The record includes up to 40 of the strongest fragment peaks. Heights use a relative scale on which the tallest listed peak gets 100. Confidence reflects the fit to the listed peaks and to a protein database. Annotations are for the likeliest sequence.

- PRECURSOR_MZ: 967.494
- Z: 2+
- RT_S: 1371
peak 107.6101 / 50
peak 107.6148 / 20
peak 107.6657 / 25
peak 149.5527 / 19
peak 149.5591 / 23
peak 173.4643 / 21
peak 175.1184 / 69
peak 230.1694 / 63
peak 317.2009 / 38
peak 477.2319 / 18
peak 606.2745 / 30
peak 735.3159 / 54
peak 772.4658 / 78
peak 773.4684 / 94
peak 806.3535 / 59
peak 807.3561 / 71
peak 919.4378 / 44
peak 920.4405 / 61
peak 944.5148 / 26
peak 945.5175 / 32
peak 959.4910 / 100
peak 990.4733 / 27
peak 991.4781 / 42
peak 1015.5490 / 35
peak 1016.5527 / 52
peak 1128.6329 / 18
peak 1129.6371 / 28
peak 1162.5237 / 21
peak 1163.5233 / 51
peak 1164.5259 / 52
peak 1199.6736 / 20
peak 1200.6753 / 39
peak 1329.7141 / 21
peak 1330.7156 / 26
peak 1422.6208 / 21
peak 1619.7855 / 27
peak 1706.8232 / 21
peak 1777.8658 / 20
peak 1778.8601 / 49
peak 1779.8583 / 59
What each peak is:
175.1184: y_1
230.1694: intact tag
317.2009: b_1
477.2319: b_2
606.2745: b_3
735.3159: b_4
772.4658: y_7
806.3535: b_5
919.4378: b_6
944.5148: y_9
990.4733: b_7
1015.5490: y_10
1128.6329: y_11
1162.5237: b_9
1199.6736: y_12
Shortlist:
#1 [TMT6plex]-SC[Carbamidomethyl]EEAIAGDNSGLLLR, probability 99%
Mods: a TMT 6/10/11-plex tag on the N-terminus and carbamidomethylation on C2
Molecular formula: C77[13C]4H137N22[15N]O29S
Calculated monoisotopic mass: 1932.9778 Da
Explained intensity: 37%
Backbone bonds with an ion: 9 of 15
Source protein: Elongation factor Tu (CTHT_0065730, G0SGB5)
Taxon: Chaetomium thermophilum
Measured neutral mass: 1932.973 Da

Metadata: The sample analysed here came from Thermochaetoides thermophila. Sample details: strain: CGMCC 3.17990; material: mycelium; medium: CCM medium; time: 3 days growth; temperature: 30, 50 and 55 °C mixed in one TMT set; fraction: 7. Protease: trypsin. Acquired on Q Exactive Plus with HCD.